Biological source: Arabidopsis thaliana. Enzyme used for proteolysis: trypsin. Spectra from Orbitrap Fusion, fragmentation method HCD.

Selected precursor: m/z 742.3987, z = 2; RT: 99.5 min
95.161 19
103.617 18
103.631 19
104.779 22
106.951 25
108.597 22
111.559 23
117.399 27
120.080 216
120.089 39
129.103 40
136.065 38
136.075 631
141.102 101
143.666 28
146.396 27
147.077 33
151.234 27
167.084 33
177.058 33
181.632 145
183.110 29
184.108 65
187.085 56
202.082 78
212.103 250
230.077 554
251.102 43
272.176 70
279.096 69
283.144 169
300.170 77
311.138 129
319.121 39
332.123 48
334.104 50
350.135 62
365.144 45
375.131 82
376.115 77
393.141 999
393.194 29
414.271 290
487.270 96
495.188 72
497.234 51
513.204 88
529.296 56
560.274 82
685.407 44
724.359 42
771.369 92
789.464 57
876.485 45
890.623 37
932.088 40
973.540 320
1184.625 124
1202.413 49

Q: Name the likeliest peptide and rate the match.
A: {"LWPNPSFIDPAVK": "99%"}

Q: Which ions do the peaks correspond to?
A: 120.080 [imm. F] | 129.103 [y1-H2O] | 272.176 [a2] | 300.170 [b2] | 414.271 [y4] | 487.270 [y9 2+] | 529.296 [y5] | 560.274 [int. PSFID] | 789.464 [y7] | 876.485 [y8] | 973.540 [y9] | 1184.625 [y11]

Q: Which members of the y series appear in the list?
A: y4, y5, y7, y8, y9 and y11.

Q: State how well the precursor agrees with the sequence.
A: theoretical_mz=742.4008; error=-2.9 ppm.